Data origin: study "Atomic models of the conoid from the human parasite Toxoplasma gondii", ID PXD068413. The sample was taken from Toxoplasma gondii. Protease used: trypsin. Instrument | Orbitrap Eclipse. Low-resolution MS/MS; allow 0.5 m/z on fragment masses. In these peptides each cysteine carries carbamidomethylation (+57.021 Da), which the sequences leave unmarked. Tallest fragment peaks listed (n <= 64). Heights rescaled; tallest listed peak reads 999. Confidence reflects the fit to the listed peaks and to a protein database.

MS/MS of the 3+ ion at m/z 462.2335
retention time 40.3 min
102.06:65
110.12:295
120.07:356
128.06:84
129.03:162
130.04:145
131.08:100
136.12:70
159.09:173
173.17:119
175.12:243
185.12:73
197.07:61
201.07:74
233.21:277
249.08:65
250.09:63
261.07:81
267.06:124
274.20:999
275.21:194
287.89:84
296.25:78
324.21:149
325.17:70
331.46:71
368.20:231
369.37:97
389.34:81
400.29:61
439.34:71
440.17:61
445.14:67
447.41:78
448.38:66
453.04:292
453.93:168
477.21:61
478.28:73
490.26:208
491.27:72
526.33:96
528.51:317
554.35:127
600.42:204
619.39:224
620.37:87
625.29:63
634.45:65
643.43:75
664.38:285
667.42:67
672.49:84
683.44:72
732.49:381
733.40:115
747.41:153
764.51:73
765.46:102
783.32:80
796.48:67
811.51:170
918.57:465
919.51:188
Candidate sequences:
  VTEHWLETDVR - 99%
PTMs: none; Calculated monoisotopic mass: 1383.6783 Da; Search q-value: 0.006; Species: Toxoplasma gondii; Residues the ladder does not order: none
What each peak is: y2 = 274.20, y7 = 918.57, y6 = 732.49, y8^2+ = 528.51, H immonium = 110.12, y1 = 175.12, y5 = 619.39, y4 = 490.26, y7 iso1 = 919.51, W immonium = 159.09, a2 = 173.17, y6 iso1 = 733.40, y5 iso1 = 620.37, y3 = 389.34, y10^2+ = 643.43, b2 = 201.07, y4 iso1 = 491.27, y10-18^2+ = 634.45